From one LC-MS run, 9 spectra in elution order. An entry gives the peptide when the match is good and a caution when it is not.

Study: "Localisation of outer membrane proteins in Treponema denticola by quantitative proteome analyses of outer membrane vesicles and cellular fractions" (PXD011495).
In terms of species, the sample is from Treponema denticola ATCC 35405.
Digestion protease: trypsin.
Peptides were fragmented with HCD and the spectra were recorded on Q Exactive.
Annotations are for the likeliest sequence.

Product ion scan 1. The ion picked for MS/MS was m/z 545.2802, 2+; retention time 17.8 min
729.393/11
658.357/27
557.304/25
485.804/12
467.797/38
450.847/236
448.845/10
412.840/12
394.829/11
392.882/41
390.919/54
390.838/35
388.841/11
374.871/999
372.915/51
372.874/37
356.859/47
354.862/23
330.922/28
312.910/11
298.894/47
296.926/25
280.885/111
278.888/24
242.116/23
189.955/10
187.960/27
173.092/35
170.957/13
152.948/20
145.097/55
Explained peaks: 557.30 [y6], 658.36 [y7], 729.39 [y8], 173.09 [b2], 242.12 [b3-H2O], 145.10 [a2]
Top candidate: TASTATGPAANK 90%
Residues the ladder does not order: T1-A2, S3-T4, G7-K12

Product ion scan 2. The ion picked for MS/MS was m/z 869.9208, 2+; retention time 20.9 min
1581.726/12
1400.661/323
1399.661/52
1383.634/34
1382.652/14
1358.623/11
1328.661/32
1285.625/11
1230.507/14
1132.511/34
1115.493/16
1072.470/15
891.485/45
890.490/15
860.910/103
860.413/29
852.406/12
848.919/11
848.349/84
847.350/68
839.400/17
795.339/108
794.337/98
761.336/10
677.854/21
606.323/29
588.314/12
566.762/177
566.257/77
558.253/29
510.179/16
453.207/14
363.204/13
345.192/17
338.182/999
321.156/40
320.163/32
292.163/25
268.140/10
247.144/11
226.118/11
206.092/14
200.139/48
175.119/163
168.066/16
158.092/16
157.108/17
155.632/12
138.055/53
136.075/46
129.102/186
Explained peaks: none
Top candidate: unknown
Some peaks fit a peptide that may have been co-isolated: AKYKDQRPC[Carbamidomethyl]HDYR, 2+, precursor 868.92. Ions: 175.12 [y1], 200.14 [b2], 338.18 [y2], 363.20 [b3], 453.21 [y3], 606.32 [b5], 847.35 [y6], 890.49 [b7], 1399.66 [b11]

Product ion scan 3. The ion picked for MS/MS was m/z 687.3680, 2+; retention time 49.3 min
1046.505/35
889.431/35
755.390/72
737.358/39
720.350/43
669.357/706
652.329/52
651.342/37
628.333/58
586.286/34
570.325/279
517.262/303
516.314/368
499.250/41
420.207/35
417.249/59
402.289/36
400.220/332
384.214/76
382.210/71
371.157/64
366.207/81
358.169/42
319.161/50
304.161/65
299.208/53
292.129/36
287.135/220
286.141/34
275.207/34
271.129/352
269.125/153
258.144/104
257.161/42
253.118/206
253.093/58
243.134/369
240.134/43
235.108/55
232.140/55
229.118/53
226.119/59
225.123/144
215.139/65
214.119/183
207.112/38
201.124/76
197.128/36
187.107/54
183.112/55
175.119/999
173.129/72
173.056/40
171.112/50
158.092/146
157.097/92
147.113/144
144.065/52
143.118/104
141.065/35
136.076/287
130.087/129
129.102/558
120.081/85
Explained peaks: none
Top candidate: unknown

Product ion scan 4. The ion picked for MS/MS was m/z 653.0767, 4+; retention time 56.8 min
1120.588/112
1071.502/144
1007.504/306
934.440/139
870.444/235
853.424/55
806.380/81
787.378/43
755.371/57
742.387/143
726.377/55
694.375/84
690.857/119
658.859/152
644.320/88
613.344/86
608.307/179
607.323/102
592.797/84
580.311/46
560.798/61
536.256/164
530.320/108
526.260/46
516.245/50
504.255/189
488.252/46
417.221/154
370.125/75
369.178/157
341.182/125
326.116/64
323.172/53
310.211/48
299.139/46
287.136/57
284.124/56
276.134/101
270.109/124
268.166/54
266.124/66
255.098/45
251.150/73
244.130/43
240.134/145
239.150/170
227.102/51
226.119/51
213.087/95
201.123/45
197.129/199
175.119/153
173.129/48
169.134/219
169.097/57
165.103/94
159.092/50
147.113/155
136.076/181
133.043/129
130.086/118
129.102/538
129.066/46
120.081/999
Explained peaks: none
Top candidate: none found

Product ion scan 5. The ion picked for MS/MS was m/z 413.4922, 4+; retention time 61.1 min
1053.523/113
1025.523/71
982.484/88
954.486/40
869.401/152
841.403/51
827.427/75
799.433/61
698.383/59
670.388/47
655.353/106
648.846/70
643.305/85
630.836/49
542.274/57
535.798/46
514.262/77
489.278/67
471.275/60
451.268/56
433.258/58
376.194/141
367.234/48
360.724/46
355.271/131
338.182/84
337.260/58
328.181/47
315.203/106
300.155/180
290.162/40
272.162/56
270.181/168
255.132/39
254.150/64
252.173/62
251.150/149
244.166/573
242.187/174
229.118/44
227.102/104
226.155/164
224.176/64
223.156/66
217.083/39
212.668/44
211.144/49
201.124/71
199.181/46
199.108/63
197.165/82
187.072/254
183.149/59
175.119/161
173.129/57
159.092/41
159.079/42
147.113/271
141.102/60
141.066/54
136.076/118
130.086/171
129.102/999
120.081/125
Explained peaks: 147.11 [y1], 244.17 [y2], 315.20 [y3], 471.28 [y8++], 535.80 [y9++], 648.85 [y11++], 242.19 [b2], 355.27 [b3], 129.10 [y1-H2O], 130.09 [y1-NH3], 226.16 [y2-H2O], 224.18 [b2-H2O], 337.26 [b3-H2O], 514.26 [int. EIRD]
Top candidate: LKLPEEIRDEIAPK 98%
Residues the ladder does not order: L1-K2, P4-E5, I7-I11

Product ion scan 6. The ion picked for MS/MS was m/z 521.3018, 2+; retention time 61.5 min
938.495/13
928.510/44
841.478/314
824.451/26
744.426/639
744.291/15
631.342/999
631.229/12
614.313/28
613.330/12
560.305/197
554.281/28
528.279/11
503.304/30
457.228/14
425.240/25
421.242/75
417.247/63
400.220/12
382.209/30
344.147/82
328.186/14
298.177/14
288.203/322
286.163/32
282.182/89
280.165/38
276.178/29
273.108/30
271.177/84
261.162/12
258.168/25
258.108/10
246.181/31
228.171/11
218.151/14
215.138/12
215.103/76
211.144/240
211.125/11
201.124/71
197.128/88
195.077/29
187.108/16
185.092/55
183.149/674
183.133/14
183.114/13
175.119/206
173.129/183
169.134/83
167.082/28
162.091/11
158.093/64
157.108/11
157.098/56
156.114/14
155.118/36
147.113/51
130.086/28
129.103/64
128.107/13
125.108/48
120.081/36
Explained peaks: 175.12 [y1], 560.31 [y4], 631.34 [y5], 744.43 [y6], 841.48 [y7], 421.24 [y7++], 201.12 [b2], 298.18 [b3], 157.11 [y1-H2O], 158.09 [y1-NH3], 614.31 [y5-NH3], 824.45 [y7-NH3], 183.11 [b2-H2O], 280.17 [b3-H2O], 425.24 [b8-H2O++], 173.13 [a2], 183.15 [int. IP-CO], 211.14 [int. IP], 282.18 [int. PLA], 457.23 [int. AKC[Carbamidomethyl]P]
Top candidate: SIPLAKC[Carbamidomethyl]PR 65%

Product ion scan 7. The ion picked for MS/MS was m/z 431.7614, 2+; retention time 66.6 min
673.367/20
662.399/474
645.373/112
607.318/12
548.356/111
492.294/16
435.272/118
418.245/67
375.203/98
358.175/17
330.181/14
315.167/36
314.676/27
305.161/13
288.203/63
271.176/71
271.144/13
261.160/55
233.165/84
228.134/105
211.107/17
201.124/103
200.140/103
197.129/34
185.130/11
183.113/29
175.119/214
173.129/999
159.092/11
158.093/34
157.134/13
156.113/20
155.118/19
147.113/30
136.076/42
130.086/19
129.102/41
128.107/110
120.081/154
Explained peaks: 175.12 [y1], 288.20 [y2], 435.27 [y3], 548.36 [y4], 662.40 [y5], 201.12 [b2], 315.17 [b3], 158.09 [y1-NH3], 271.18 [y2-NH3], 418.25 [y3-NH3], 645.37 [y5-NH3], 183.11 [b2-H2O], 173.13 [a2], 200.14 [int. IN-CO], 228.13 [int. IN], 233.17 [int. LF-CO], 261.16 [int. LF], 375.20 [int. NLF], 120.08 [Imm-F]
Top candidate: SINLFIR 80%

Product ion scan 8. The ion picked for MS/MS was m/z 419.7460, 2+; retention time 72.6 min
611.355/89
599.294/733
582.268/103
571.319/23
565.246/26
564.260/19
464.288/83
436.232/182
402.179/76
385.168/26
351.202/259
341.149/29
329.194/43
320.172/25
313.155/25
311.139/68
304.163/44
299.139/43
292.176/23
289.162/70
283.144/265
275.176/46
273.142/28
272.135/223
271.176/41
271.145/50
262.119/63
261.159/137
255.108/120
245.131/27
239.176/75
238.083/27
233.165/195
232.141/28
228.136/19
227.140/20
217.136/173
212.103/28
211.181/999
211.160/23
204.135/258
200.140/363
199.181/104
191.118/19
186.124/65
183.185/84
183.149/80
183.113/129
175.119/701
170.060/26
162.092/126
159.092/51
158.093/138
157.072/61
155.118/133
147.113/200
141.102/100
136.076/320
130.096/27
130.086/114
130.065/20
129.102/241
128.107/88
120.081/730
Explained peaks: 147.11 [y1], 204.14 [y2], 351.20 [y3], 464.29 [y4], 611.36 [y5], 228.14 [b2], 129.10 [y1-H2O], 130.09 [y1-NH3], 186.12 [y2-H2O], 200.14 [a2], 120.08 [Imm-F]
Top candidate: NIFLFGK 80%

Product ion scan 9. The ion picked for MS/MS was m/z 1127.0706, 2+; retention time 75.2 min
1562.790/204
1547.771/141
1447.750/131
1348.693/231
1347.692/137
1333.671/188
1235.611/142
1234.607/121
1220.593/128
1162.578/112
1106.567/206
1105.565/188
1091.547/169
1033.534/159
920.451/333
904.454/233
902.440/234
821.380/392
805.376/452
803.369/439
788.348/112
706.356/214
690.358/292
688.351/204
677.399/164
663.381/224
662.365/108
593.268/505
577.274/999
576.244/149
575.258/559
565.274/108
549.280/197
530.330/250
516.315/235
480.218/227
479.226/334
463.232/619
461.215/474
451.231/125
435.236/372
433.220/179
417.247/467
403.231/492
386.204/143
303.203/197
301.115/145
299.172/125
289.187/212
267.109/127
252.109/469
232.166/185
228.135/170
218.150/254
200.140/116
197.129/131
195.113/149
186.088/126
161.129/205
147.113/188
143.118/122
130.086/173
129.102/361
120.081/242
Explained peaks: none
Top candidate: not identified